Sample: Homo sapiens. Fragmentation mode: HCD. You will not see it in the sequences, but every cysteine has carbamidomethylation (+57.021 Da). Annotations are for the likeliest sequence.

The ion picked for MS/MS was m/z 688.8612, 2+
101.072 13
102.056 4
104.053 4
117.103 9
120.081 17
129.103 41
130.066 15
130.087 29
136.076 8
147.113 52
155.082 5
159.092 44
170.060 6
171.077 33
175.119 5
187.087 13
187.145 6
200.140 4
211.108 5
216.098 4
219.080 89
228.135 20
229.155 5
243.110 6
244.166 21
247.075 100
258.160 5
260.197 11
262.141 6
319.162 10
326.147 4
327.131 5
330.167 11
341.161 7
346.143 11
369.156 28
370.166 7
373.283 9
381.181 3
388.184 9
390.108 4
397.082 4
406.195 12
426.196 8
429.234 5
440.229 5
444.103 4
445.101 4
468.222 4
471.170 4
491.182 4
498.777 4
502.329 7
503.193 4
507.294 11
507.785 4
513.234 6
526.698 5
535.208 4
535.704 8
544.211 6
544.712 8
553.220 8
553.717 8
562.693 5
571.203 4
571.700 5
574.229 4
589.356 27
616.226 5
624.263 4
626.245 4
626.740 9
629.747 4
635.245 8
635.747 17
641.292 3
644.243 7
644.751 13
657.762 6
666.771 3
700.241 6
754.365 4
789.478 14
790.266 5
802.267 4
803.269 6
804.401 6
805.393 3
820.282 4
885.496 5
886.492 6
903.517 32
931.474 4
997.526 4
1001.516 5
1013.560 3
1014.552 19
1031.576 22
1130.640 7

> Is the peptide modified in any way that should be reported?
Negative.

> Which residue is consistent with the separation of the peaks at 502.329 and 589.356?
Spacing 87.027 -> serine (S), residue mass 87.032.

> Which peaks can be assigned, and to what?
immonium Q 101.072
immonium E 102.056
immonium M 104.053
y1-H2O 129.103
y1-NH3 130.087
y1 147.113
VQ-CO internal 200.140
NT internal 216.098
a2 219.080
VQ internal 228.135
QN internal 243.110
b2 247.075
y2 260.197
SEL internal 330.167
b3 346.143
y3 373.283
VSEL internal 429.234
y4 502.329
y9-NH3++ 507.785
y5 589.356
y7 789.478
y8-H2O 885.496
y8-NH3 886.492
y8 903.517
y9-H2O 1013.560
y9-NH3 1014.552
y9 1031.576
y10 1130.640

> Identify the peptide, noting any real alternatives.
DMVQNTVSELIK (confidence 99%)

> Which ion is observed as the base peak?
That's b2 at m/z 247.075, in other words the first 2 residues (DM), charge 1+.

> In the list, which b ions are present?
b2 and b3.

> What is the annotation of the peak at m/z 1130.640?
m/z 1130.640 represents y10, namely the last 10 residues (VQNTVSELIK), charge 1+.